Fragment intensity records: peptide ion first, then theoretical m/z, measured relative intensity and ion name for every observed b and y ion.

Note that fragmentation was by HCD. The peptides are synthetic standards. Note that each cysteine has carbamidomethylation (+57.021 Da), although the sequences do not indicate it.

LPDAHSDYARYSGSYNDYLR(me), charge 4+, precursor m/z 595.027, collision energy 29
[189.1346, 60] [y1]
[211.1441, 20] [b2]
[302.2187, 120] [y2]
[347.6796, 20] [y5^2+]
[465.2820, 170] [y3]
[507.5637, 10] [b14^3+]
[534.2671, 10] [b5]
[580.3090, 180] [y4]
[660.9660, 70] [y16^3+]
[684.6450, 110] [y17^3+]
[694.3519, 150] [y5]
[717.3259, 100] [b13^2+]
[722.9874, 120] [y18^3+]
[739.8548, 20] [y12^2+]
[755.3383, 999] [y19^3+]
[760.8419, 250] [b14^2+]
[821.3864, 70] [y13^2+]
[842.3735, 50] [b15^2+]
[878.8999, 50] [y14^2+]
[899.3893, 20] [b8]
[922.4159, 180] [y15^2+]
[956.9084, 30] [b17^2+]
[990.9454, 50] [y16^2+]
[1026.4640, 30] [y17^2+]
[1083.9774, 30] [y18^2+]

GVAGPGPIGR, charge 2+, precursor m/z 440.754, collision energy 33
[157.0972, 430] [b2]
[175.1190, 50] [y1]
[228.1343, 120] [b3]
[232.1404, 90] [y2]
[250.1530, 40] [y5^2+]
[285.1557, 60] [b4]
[298.6794, 999] [y6^2+]
[327.1901, 170] [y7^2+]
[345.2245, 20] [y3]
[362.7086, 20] [y8^2+]
[382.2085, 10] [b5]
[442.2773, 300] [y4]
[499.2987, 390] [y5]
[596.3515, 599] [y6]
[653.3729, 470] [y7]
[724.4100, 529] [y8]

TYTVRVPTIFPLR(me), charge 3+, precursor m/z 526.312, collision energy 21
[200.1394, 10] [y3^2+]
[265.1183, 150] [b2]
[273.6736, 40] [y4^2+]
[360.7056, 10] [b6^2+]
[366.1660, 10] [b3]
[399.2714, 90] [y3]
[429.2658, 30] [y7^2+]
[459.7558, 20] [b8^2+]
[516.2979, 20] [b9^2+]
[546.3398, 80] [y4]
[556.8506, 20] [y9^2+]
[589.8320, 10] [b10^2+]
[606.3848, 80] [y10^2+]
[656.9086, 999] [y11^2+]
[659.4239, 20] [y5]
[720.4039, 20] [b6]
[738.4403, 50] [y12^2+]
[760.4716, 10] [y6]
[857.5244, 10] [y7]
[918.5043, 30] [b8]
[1031.5884, 30] [b9]

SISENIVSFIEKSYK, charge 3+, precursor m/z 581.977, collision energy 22
[201.1234, 180] [b2]
[288.1554, 10] [b3]
[550.8030, 20] [y9^2+]
[664.3665, 30] [y11^2+]
[728.8878, 40] [y12^2+]
[772.4037, 999] [y13^2+]
[1001.5302, 10] [y8]

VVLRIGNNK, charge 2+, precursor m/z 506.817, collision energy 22
[147.1128, 480] [y1]
[199.1441, 999] [b2]
[261.1557, 240] [y2]
[312.2282, 90] [b3]
[375.1987, 80] [y3]
[407.7483, 709] [y7^2+]
[432.2201, 240] [y4]
[433.7640, 60] [b8^2+]
[457.2825, 639] [y8^2+]
[468.3293, 400] [b4]
[545.3042, 300] [y5]
[581.4133, 250] [b5]
[638.4348, 130] [b6]
[701.4053, 170] [y6]
[752.4777, 310] [b7]
[814.4894, 989] [y7]
[866.5207, 470] [b8]
[913.5578, 80] [y8]

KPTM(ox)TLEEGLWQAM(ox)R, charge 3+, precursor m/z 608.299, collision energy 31
[175.1190, 200] [y1]
[226.1550, 60] [b2]
[288.1465, 20] [b5^2+]
[322.1544, 100] [y2]
[327.2027, 20] [b3]
[344.6885, 10] [b6^2+]
[354.1683, 290] [y5^2+]
[393.1915, 549] [y3]
[409.2098, 20] [b7^2+]
[410.7104, 20] [y6^2+]
[473.7311, 30] [b8^2+]
[474.2381, 70] [b4]
[502.2419, 40] [b9^2+]
[521.2501, 889] [y4]
[558.7839, 20] [b10^2+]
[575.2858, 170] [b5]
[651.8235, 50] [b11^2+]
[688.3698, 180] [b6]
[707.3293, 999] [y5]
[715.8528, 20] [b12^2+]
[817.4124, 180] [b7]
[820.4134, 70] [y6]
[877.4349, 130] [y7]
[946.4550, 60] [b8]
[1003.4765, 559] [b9]
[1006.4775, 60] [y8]
[1116.5605, 350] [b10]
[1135.5200, 30] [y9]
[1302.6399, 20] [b11]

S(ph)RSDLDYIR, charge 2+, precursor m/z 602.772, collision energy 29
[175.1190, 480] [y1]
[288.2030, 50] [y2]
[451.2664, 999] [y3]
[519.2723, 519] [y8^2+]
[566.2933, 130] [y4]
[679.3774, 370] [y5]
[754.2767, 150] [b6]
[794.4043, 100] [y6]
[881.4363, 230] [y7]
[917.3400, 40] [b7]

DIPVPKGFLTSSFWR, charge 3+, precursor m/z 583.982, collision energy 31
[175.1190, 30] [y1]
[229.1183, 80] [b2]
[361.1983, 40] [y2]
[508.2667, 80] [y3]
[595.2987, 110] [y4]
[614.8273, 90] [y10^2+]
[663.3537, 999] [y11^2+]
[682.3307, 190] [y5]
[712.8879, 70] [y12^2+]
[761.4142, 140] [y13^2+]
[783.3784, 200] [y6]
[896.4625, 80] [y7]
[1043.5309, 40] [y8]
[1100.5524, 240] [y9]
[1228.6473, 20] [y10]
[1325.7001, 80] [y11]

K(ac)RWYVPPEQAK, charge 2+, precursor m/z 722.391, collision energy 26
[147.1128, 90] [y1]
[218.1499, 150] [y2]
[346.2085, 50] [y3]
[436.7425, 80] [b6^2+]
[572.3038, 90] [y5]
[613.8195, 30] [b9^2+]
[649.3380, 40] [b10^2+]
[669.3566, 719] [y6]
[676.3566, 90] [b4]
[775.4250, 999] [b5]
[872.4777, 30] [b6]
[1098.5731, 220] [b8]
[1226.6317, 110] [b9]
[1297.6688, 150] [b10]

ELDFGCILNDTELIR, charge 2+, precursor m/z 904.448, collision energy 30
[175.1190, 220] [y1]
[243.1339, 80] [b2]
[288.2030, 100] [y2]
[358.1609, 230] [b3]
[401.2871, 140] [y3]
[505.2293, 30] [b4]
[530.3297, 70] [y4]
[562.2507, 70] [b5]
[623.8267, 20] [y10^2+]
[631.3774, 240] [y5]
[722.2814, 100] [b6]
[725.8716, 20] [y12^2+]
[746.4043, 200] [y6]
[835.3655, 60] [b7]
[860.4472, 719] [y7]
[948.4495, 20] [b8]
[973.5313, 999] [y8]
[1086.6154, 440] [y9]
[1246.6460, 220] [y10]
[1303.6675, 519] [y11]
[1450.7358, 120] [y12]
[1565.7628, 90] [y13]

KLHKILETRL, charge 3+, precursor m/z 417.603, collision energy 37
[132.1019, 20] [y1]
[242.1863, 60] [b2]
[254.1737, 10] [b4^2+]
[288.2030, 140] [y2]
[310.7158, 20] [b5^2+]
[379.2452, 360] [b3]
[389.2507, 689] [y3]
[436.7818, 40] [y7^2+]
[505.3113, 110] [y8^2+]
[507.3402, 60] [b4]
[518.2933, 949] [y4]
[620.4243, 20] [b5]
[631.3774, 999] [y5]
[744.4614, 490] [y6]
[872.5564, 320] [y7]

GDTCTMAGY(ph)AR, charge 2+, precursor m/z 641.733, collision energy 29
[173.0557, 30] [b2]
[175.1190, 50] [y1]
[246.1561, 60] [y2]
[274.1034, 170] [b3]
[434.1340, 40] [b4]
[489.1857, 90] [y3]
[505.1852, 80] [y8^2+]
[535.1817, 50] [b5]
[546.2072, 749] [y4]
[555.7090, 50] [y9^2+]
[617.2443, 999] [y5]
[666.2222, 30] [b6]
[737.2593, 10] [b7]
[748.2848, 739] [y6]
[849.3325, 809] [y7]
[1009.3631, 120] [y8]
[1110.4108, 10] [y9]